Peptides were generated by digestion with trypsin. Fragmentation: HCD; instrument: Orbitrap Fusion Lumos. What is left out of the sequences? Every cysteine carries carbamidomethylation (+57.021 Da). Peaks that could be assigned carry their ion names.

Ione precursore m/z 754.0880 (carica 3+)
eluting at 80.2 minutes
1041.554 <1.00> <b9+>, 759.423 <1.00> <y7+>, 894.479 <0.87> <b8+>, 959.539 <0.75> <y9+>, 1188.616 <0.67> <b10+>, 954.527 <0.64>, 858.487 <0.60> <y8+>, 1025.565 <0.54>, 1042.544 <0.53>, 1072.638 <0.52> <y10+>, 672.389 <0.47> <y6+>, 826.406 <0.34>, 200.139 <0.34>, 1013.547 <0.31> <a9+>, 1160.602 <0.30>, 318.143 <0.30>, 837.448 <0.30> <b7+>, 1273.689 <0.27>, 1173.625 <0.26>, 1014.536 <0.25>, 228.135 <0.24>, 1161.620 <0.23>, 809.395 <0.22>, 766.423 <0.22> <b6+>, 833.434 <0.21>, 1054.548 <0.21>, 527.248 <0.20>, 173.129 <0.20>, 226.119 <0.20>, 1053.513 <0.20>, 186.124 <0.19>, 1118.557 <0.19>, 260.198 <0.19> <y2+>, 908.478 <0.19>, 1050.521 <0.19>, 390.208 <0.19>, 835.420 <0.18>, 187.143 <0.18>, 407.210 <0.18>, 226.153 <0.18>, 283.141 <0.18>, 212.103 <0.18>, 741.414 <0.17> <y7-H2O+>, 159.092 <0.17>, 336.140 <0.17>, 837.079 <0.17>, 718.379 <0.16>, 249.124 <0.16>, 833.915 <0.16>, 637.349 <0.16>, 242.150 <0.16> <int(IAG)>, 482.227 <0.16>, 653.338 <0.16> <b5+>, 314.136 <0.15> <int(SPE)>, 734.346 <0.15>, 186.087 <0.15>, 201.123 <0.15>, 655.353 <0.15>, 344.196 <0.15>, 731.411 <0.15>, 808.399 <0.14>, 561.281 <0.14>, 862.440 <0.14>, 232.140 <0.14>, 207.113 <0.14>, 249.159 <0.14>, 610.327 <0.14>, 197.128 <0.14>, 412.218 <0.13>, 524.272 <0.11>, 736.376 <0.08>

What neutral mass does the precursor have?
Taking the proton mass 1.00728 off the m/z and then multiplying by 3 gives 2259.242 Da.

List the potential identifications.
ARVYYIAGFFLTVSPESVLK, probability 0.99

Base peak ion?
m/z 1041.554 is identified as b9+, representing the first 9 residues (ARVYYIAGF), charge 1+.